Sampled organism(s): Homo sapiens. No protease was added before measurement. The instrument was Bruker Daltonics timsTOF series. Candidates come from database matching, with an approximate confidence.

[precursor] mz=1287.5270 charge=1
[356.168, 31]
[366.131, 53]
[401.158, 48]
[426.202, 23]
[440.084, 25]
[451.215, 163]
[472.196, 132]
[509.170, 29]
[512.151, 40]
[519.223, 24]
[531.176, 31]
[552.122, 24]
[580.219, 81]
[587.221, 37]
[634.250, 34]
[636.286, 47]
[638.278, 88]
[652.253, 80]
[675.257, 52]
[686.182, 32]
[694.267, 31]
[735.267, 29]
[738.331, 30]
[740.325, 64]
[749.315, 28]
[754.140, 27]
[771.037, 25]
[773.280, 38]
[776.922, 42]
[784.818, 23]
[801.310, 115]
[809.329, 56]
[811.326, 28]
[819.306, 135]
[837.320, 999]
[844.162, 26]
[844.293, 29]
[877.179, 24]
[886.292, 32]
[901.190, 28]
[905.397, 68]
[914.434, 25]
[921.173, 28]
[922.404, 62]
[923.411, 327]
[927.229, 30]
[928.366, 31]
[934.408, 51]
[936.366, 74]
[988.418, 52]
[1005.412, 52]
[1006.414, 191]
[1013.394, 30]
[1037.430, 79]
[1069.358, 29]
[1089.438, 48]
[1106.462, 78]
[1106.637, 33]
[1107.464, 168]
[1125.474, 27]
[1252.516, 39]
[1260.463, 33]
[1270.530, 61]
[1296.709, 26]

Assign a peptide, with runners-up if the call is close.
YSDPSTGEPATY, probability 99%

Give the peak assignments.
y4 451.215, y7 +TGE 738.331, y9 +PS 922.404, y10 +D 1037.430, b3 +YSD 366.131, b8 837.320, b10 +PA 1005.412, b11 +T 1106.462, b8-H2O 819.306, a8 809.329, parent-NH3 1270.530, internal PSTGE 472.196

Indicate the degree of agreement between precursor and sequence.
The error is -8.2 ppm relative to the theoretical m/z of 1287.5376.

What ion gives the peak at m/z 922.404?
At m/z 922.404 the ion is y9, which denotes the last 9 residues (PSTGEPATY), charge 1+.

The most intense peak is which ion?
The peak at m/z 837.320 comes from b8, that is, the first 8 residues (YSDPSTGE), charge 1+.

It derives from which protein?
Plectin (PLEC, Q15149), residues 3318 to 3329.